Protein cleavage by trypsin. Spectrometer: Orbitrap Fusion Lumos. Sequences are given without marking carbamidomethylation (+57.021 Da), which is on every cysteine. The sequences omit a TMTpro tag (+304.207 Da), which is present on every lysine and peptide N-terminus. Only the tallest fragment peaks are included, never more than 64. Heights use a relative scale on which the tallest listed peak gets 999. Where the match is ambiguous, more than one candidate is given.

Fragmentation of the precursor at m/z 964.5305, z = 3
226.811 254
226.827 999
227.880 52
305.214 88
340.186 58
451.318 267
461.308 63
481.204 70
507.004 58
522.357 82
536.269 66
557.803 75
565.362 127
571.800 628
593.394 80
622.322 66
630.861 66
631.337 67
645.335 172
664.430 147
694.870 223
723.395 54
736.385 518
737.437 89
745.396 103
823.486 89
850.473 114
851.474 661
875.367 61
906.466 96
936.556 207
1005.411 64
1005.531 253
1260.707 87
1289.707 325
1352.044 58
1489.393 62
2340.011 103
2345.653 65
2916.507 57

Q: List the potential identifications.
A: EGMIGNVHFVTIPANANASAAAK - 0.99

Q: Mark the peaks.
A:
305.214: tag ion
451.318: y1
522.357: y2
571.800: b8++
593.394: y3
622.322: b3
645.335: b9++
664.430: y4
694.870: b10++
736.385: b11-H2O++
745.396: b11++
850.473: b13++
906.466: b6
936.556: y7
1005.531: b7
1289.707: y11

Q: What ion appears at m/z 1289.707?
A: m/z 1289.707, ion y11, the last 11 residues (PANANASAAAK), charge 1+.

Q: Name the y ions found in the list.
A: y1, y2, y3, y4, y7 and y11.

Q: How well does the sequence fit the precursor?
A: The calculated value is m/z 964.5280, and the resulting error is +2.6 ppm.